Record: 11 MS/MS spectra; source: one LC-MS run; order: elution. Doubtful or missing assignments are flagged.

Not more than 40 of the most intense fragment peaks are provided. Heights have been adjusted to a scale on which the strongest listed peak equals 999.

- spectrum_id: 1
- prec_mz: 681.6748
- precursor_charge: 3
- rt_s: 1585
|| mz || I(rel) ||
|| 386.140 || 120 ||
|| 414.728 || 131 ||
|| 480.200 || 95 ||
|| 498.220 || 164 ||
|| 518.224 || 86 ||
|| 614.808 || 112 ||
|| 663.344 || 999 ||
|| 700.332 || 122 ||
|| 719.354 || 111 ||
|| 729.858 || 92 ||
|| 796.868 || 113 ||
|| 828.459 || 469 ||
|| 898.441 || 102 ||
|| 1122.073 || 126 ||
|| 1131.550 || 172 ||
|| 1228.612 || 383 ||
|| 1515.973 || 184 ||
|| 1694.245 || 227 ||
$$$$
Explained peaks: {"414.728": "y8++", "498.220": "internal PPSSE", "518.224": "b5+", "614.808": "y12++", "663.344": "y13++", "700.332": "b7-H2O+", "828.459": "y8+", "1131.550": "y11+", "1228.612": "y12+"}
Hits:
1) LM(+15.99)GEATVPPSSEPQNGVVSK, 0.90

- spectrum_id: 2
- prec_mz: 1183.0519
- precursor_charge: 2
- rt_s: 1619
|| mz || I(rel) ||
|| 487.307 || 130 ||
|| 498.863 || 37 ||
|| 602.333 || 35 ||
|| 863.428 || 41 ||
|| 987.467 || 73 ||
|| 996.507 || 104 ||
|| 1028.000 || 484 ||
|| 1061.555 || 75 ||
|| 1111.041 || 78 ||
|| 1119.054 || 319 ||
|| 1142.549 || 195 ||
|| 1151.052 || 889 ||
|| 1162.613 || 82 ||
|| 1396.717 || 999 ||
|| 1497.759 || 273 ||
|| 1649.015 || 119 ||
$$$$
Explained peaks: {"487.307": "y4+", "602.333": "y5+", "1028.000": "y19++", "1061.555": "y10+", "1151.052": "precursor-CH4SO++", "1162.613": "y11+", "1396.717": "y13+", "1497.759": "y14+"}
Hits:
1) YM(+15.99)PNQAM(+15.99)TPHTSGTTIDAQLR, 0.90

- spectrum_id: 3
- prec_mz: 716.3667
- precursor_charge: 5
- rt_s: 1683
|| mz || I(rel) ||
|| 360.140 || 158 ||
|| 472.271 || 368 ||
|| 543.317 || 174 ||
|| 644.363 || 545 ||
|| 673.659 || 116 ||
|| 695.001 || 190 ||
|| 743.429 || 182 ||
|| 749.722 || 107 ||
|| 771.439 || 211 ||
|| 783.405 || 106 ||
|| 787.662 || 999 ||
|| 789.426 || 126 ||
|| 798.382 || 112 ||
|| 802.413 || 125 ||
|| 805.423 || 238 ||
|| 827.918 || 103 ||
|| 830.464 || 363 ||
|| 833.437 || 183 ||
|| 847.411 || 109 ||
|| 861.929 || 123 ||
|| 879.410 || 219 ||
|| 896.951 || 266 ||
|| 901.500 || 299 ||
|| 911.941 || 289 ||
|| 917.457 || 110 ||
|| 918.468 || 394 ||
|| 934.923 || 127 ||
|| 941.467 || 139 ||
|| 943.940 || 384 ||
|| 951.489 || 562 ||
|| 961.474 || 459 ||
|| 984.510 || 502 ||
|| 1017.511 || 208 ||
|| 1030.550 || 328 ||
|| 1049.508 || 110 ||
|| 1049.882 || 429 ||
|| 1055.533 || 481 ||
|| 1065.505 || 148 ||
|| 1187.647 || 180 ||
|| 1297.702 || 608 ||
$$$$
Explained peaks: {"360.140": "b3+", "472.271": "y4+", "543.317": "y5+", "644.363": "y6+", "743.429": "y7+", "783.405": "b14++", "789.426": "y22+++", "830.464": "y8+", "833.437": "y16-H2O++", "901.500": "y9+", "918.468": "y25+++", "951.489": "y26+++", "984.510": "y27+++", "1030.550": "y10+", "1049.882": "y29+++", "1055.533": "y20++", "1065.505": "b10-H2O+", "1297.702": "y13+"}
Hits:
1) TEEAPVVVEEEKKPEAEEEKPAVEASVTAPVEK, 0.99

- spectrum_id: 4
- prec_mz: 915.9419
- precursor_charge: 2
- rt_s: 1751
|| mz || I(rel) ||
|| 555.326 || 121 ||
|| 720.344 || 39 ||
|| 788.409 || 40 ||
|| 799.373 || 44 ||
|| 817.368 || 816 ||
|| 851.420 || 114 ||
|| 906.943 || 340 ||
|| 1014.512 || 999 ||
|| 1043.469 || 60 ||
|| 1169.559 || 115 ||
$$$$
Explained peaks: {"788.409": "y6+", "817.368": "b7+", "851.420": "y14++", "906.943": "precursor-H2O++", "1014.512": "y8+", "1043.469": "b9+"}
Hits:
1) ERLSSEDPELLEEER, 0.60
2) something unlisted, 0.40

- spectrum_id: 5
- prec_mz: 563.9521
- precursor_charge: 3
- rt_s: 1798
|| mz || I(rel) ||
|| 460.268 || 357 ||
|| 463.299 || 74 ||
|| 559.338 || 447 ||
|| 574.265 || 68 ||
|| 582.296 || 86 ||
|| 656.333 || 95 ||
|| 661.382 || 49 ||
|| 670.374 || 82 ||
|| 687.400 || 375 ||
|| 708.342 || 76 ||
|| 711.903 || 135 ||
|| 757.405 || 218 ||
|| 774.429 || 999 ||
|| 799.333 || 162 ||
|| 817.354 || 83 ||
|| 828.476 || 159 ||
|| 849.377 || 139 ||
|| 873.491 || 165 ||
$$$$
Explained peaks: {"460.268": "y3+", "559.338": "y4+", "582.296": "b5-H2O+", "670.374": "y5-NH3+", "687.400": "y5+", "757.405": "y6-NH3+", "774.429": "y6+", "817.354": "b7+", "873.491": "y7+"}
Hits:
1) ENKVEGC(+57.02)VSQVWVR, 0.90

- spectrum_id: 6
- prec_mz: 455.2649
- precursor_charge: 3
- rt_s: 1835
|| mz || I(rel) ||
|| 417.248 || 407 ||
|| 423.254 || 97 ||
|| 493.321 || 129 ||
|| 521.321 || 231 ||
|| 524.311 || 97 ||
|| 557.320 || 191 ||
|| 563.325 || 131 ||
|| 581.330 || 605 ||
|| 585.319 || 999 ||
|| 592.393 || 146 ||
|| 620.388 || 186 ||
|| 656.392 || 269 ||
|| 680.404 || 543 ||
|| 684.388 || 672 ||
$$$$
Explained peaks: {"417.248": "y8-NH3++", "423.254": "y3+", "521.321": "b5-CH4SO+", "524.311": "y4+", "557.320": "a5+", "563.325": "y5-H2O+", "581.330": "y5+", "585.319": "b5+", "620.388": "b6-CH4SO+", "656.392": "a6+", "680.404": "y6+", "684.388": "b6+"}
Hits:
1) M(+15.99)RLPAVVGTLYK, 0.90

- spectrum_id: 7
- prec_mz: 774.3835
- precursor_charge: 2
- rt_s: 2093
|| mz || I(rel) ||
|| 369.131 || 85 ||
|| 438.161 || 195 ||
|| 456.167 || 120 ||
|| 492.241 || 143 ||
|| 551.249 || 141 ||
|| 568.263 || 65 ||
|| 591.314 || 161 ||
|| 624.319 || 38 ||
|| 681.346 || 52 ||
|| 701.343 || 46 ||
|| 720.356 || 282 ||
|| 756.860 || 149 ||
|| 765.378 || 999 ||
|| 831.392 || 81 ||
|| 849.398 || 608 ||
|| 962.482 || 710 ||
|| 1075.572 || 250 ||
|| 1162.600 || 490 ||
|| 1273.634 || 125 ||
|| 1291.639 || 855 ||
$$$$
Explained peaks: {"492.241": "y4+", "591.314": "y5+", "701.343": "y12-H2O++", "720.356": "y6+", "765.378": "precursor-H2O++", "831.392": "y7-H2O+", "849.398": "y7+", "962.482": "y8+", "1075.572": "y9+", "1162.600": "y10+", "1273.634": "y11-H2O+", "1291.639": "y11+"}
Hits:
1) QQESLLEEVSETR, 0.99

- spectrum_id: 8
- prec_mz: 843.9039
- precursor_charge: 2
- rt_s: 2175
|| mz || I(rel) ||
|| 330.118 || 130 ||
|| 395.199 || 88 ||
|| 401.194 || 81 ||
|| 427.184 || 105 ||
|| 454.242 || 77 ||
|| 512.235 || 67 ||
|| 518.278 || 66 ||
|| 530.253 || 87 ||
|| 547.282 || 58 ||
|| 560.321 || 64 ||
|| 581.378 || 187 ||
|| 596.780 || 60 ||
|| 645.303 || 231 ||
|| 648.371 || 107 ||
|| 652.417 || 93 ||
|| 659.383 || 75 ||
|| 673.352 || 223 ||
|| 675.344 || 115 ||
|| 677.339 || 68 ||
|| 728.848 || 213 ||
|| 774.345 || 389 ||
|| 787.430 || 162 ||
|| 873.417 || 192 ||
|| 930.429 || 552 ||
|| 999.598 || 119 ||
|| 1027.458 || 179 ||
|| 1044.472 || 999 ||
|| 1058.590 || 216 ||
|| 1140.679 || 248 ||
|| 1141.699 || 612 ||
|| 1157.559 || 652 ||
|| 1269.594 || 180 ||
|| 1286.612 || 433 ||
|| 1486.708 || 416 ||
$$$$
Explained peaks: {"395.199": "y3+", "512.235": "b5-H2O+", "530.253": "b5+", "645.303": "y5+", "774.345": "y6+", "873.417": "y7+", "930.429": "y8+", "1027.458": "y9-NH3+", "1044.472": "y9+", "1157.559": "y10+", "1269.594": "y11-NH3+", "1286.612": "y11+", "1486.708": "y13+"}
Hits:
1) SLAEELNGVESYGYR, 0.99

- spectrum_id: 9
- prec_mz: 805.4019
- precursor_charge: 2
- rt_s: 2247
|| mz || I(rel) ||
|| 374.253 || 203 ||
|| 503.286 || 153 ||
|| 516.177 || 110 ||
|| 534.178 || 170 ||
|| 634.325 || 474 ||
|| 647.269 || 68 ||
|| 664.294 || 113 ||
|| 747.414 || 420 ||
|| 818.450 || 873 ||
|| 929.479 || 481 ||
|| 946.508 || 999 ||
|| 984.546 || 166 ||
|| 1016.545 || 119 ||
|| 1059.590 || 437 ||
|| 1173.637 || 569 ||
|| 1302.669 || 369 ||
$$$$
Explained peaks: {"503.286": "y5+", "534.178": "b5-NH3+", "634.325": "y6+", "647.269": "b6-NH3+", "664.294": "b6+", "747.414": "y7+", "818.450": "y8+", "929.479": "y9-NH3+", "946.508": "y9+", "1059.590": "y10+", "1173.637": "y11+", "1302.669": "y12+"}
Hits:
1) GSYENLQAIMEAGVK, 0.99

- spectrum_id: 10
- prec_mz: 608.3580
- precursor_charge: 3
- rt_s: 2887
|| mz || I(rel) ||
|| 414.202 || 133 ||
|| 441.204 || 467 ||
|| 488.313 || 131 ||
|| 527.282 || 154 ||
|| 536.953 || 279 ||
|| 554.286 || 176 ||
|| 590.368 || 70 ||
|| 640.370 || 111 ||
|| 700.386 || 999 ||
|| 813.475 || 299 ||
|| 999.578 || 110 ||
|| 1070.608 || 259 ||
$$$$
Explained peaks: {"414.202": "b5+", "441.204": "internal PDLD", "488.313": "y4+", "527.282": "b6+", "554.286": "internal PDLDI", "640.370": "b7+", "700.386": "y6+", "813.475": "y7+", "999.578": "y9+", "1070.608": "y10+"}
Hits:
1) GADAVLLIASVLPDLDIK, 0.90

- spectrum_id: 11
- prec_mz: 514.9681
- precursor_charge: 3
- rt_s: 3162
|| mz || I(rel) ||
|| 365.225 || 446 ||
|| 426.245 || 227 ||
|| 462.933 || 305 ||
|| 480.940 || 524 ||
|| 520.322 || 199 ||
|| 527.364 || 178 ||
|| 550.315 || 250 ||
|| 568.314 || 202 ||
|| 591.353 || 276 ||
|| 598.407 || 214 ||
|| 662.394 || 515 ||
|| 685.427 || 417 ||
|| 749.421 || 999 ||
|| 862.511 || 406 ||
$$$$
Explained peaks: {"520.322": "y4+", "568.314": "b6+", "591.353": "y5+", "662.394": "y6+", "685.427": "y7-CH4SO+", "749.421": "y7+", "862.511": "y8+"}
Hits:
1) ANPLATILSAAM(+15.99)LLK, 0.90

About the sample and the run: The sample comes from Arabidopsis thaliana. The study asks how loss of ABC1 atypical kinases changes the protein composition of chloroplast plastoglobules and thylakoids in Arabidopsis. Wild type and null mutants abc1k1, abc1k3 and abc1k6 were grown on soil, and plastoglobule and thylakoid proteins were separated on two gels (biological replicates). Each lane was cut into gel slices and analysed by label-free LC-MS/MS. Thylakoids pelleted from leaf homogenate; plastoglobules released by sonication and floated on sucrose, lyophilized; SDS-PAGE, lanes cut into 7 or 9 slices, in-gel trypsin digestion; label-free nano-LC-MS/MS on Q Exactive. Cleavage enzyme: trypsin. Spectrometer: Q Exactive.